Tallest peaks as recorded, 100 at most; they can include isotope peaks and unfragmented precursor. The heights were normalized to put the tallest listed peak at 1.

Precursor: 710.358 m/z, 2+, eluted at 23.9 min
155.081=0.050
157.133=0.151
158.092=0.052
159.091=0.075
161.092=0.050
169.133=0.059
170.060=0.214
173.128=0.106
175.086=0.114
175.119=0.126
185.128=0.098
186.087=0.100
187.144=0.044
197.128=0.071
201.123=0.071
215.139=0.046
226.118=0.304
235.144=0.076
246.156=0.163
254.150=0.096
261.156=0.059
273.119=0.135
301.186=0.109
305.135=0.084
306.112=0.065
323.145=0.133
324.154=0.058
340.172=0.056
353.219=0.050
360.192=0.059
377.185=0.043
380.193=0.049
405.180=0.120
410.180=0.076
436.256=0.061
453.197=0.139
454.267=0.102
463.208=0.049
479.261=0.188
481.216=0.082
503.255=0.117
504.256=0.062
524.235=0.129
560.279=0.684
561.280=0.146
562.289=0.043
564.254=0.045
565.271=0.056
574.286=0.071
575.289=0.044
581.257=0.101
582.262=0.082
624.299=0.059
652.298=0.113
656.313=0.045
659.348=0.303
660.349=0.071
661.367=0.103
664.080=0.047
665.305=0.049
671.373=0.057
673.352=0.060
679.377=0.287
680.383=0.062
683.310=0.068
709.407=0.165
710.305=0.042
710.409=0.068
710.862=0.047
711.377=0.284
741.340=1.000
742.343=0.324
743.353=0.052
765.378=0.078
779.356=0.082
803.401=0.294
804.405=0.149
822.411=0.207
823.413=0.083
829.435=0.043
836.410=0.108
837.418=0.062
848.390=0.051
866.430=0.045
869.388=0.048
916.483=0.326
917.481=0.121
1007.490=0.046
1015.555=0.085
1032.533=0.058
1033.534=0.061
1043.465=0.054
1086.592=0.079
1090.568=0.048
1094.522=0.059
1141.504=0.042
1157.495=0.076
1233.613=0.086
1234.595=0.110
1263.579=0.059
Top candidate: VSM[Oxidation]AVIGTINGEGR 70%
Annotated peaks: y(1)-17 at 158.092, y(1) at 175.119, a(4) at 377.185, b(4) at 405.180, y(8) at 803.401, y(8) iso1 at 804.405, y(9) at 916.483, y(9) iso1 at 917.481, y(10) at 1015.555, y(11) at 1086.592

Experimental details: Origin (species): Nicotiana benthamiana. Recorded for this sample: material: leaf; treatment: biotin labelling; time: 2 h; extract: streptavidin enrichment of biotinylated proteins. The digesting enzyme was trypsin. The instrument was Q Exactive, and the fragmentation method was HCD.